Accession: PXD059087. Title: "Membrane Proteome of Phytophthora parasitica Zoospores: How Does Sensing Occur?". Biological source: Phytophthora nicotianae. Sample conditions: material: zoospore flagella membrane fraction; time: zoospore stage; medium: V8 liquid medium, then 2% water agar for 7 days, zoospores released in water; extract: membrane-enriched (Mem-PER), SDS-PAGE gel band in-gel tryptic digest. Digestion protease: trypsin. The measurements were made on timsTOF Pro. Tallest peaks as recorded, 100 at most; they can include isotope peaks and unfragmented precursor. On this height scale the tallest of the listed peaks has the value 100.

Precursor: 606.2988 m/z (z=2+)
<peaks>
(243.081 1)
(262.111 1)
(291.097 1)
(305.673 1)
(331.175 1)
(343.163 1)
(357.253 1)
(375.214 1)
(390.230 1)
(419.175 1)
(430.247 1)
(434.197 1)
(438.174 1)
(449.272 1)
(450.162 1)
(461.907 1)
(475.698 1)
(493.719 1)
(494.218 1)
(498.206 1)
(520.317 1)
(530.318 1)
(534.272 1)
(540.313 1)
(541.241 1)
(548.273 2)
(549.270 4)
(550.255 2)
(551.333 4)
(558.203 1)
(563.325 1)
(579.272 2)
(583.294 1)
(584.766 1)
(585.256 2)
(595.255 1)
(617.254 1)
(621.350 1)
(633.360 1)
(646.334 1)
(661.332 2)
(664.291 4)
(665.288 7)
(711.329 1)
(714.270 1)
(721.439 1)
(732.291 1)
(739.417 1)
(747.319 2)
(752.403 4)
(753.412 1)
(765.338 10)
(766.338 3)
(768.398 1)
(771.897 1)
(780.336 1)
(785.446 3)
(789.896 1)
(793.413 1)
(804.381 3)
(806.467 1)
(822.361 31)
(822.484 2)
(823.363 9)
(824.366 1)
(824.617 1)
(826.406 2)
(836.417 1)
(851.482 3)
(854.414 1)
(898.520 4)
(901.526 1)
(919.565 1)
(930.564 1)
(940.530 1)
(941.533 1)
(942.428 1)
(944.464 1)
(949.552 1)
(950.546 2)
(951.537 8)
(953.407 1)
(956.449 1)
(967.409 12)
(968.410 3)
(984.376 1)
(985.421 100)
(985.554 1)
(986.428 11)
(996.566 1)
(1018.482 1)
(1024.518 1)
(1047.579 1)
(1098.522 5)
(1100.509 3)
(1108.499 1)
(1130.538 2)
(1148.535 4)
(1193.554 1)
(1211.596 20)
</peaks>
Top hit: LIYGTDWMGR
Estimated confidence: firm
Lower-ranked matches: none
Modified residues: none | Calculated mass: 1210.5805 Da | Precursor error: +2.1 ppm | Intensity explained: 64% | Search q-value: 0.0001 | Neutral mass: 1210.583 Da | Residues the ladder does not order: W7-R10
Peak annotations: 541.241 y9-NH3++, 549.270 y4, 664.291 y5, 747.319 y6-H2O, 765.338 y6, 766.338 y6 M+1, 822.361 y7, 823.363 y7 M+1, 824.366 y7 M+2, 967.409 y8-H2O, 968.410 y8-H2O M+1, 985.421 y8, 986.428 y8 M+1, 1098.522 y9, 1211.596 p